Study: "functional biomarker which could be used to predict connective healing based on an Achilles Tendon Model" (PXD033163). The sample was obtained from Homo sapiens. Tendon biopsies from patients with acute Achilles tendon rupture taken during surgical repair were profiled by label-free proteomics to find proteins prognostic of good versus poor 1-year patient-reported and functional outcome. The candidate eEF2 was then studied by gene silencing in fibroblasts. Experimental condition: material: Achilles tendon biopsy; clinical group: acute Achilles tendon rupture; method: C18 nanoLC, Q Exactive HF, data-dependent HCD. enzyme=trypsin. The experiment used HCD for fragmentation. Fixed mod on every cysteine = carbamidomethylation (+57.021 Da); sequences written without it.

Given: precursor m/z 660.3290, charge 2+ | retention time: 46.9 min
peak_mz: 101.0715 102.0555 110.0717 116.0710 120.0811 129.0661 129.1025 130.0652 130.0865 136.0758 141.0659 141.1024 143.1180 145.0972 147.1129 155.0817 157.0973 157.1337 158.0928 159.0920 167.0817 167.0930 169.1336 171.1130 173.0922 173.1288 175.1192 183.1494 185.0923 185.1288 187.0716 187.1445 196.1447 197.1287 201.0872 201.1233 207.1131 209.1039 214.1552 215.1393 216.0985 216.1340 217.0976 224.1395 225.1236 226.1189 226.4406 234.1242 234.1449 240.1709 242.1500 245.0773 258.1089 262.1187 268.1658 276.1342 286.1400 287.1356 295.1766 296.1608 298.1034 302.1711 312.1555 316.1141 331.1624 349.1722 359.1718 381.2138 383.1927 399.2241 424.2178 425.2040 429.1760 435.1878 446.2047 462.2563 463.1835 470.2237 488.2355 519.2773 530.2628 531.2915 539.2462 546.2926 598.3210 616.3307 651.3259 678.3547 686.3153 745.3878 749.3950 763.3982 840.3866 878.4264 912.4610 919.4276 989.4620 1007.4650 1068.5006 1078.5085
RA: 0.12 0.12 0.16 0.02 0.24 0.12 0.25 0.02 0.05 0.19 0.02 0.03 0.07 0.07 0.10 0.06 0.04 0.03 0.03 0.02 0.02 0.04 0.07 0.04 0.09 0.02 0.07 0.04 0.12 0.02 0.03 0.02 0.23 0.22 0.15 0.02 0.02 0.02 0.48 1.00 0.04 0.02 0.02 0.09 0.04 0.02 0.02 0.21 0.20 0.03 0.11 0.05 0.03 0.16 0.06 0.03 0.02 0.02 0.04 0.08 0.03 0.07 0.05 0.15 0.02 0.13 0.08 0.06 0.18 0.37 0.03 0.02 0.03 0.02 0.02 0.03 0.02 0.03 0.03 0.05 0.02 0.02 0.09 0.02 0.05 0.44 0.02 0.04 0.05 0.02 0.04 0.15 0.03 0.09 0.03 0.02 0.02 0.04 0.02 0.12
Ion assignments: 214.1552: a2, 616.3307: y6, 129.1025: y1-H2O, 120.0811: imm F, 234.1449: y2, 383.1927: int PGID, 763.3982: y7, 316.1141: int AED, 349.1722: y3, 1078.5085: y10, 101.0715: a1, 102.0555: imm E, 242.1500: b2, 147.1129: y1, 539.2462: b5-H2O, 878.4264: y8, 224.1395: b2-H2O, 296.1608: b3-NH3, 268.1658: int PGI, 519.2773: y5, 686.3153: b6-H2O, 598.3210: y6-H2O, 130.0865: y1-NH3, 225.1236: b2-NH3, 295.1766: b3-H2O, 1007.4650: y9, 298.1034: int AED-H2O, 424.2178: b4-H2O, 840.3866: b8-H2O, 470.2237: int PGIDS, 462.2563: y4, 651.3259: precursor-H2O(2+), 989.4620: y9-H2O, 216.1340: y2-H2O, 1068.5006: b10-H2O, 463.1835: int AEDF, 286.1400: int GID, 425.2040: b4-NH3, 745.3878: y7-H2O, 331.1624: y3-H2O
Candidates:
- QIAEDFPGIDSK [0.99]
Mods: none
Formula: C58H90N14O21
Error: +2.2 ppm
Explained intensity: 45%
Bonds covered: 10 of 11
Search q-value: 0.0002
Organism: Homo sapiens
Neutral mass: 1318.643 Da
Stretches of unproven order: Q1-I2